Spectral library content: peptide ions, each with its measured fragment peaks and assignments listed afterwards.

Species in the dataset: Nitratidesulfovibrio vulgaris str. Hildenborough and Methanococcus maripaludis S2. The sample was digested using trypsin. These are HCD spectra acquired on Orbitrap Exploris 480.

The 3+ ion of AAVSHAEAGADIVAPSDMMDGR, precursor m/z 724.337
100.933 3
108.943 3
110.072 2 imm(H)
115.087 2 a2
129.103 3
141.103 2 int. AP-CO
143.082 2 b2
143.118 2
157.098 2 int. PS-CO
169.098 2 int. AP
175.120 4 y1
185.093 2 int. PS
201.124 3
216.099 4
226.082 2
232.142 15 y2
244.094 8 int. GAD
272.174 3
300.120 3 int. PSD
315.131 3 int. AGAD
347.169 2 y3
373.136 2
433.213 2 b10^2+
435.236 3
454.686 34 y8^2+
466.244 3 b5
478.209 4 y4
490.204 9 y9^2+
490.727 28 b11^2+
511.751 2
533.274 5
534.301 2
537.282 6 b6
547.271 8 b12^2+
609.250 13 y5
652.267 2
666.324 10 b7
677.230 2 int. PSDMMD
719.037 2
719.355 2 b8-H2O
737.361 10 b8
739.301 3
749.398 7
794.387 7 b9
811.310 18 y7
838.372 4
848.470 10
865.421 8 b10
890.350 3 y8-H2O
891.337 3 y8-NH3
908.192 2
908.364 97 y8
962.391 2
979.403 40 y9
980.443 100 b11
1018.568 3
1065.540 3 a12
1075.595 9
1078.471 15 y10
1093.532 37 b12
1161.509 2
1192.601 8 b13
1204.638 6
1263.640 5 b14
Estimated confidence: 0.99